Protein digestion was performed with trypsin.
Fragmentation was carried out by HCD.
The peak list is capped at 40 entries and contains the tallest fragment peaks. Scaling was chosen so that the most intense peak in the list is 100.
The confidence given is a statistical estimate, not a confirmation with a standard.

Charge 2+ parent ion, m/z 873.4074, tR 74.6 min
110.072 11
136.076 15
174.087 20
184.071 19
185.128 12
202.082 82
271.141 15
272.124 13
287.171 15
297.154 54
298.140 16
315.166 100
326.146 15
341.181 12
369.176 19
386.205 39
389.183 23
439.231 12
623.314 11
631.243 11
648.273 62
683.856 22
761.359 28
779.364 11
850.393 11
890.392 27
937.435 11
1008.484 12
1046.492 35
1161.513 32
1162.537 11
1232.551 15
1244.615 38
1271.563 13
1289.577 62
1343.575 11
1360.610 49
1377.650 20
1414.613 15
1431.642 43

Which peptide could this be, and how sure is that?
NSIAAGADGVEIHSANGY
Estimated confidence: 0.99

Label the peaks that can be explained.
648.27 y6
761.36 y7
890.39 y8
1046.49 y10
1161.51 y11
1232.55 y12
1289.58 y13
1360.61 y14
1431.64 y15
202.08 b2
315.17 b3
386.21 b4
631.24 y6-NH3
1271.56 y13-H2O
1343.58 y14-NH3
1414.61 y15-NH3
184.07 b2-H2O
297.15 b3-H2O
298.14 b3-NH3
369.18 b4-NH3
439.23 b5-H2O
174.09 a2
287.17 a3
185.13 internal IA
271.14 internal AAGA
272.12 internal DGV
110.07 immonium H
136.08 immonium Y

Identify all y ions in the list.
y6, y7, y8, y10, y11, y12, y13, y14 and y15.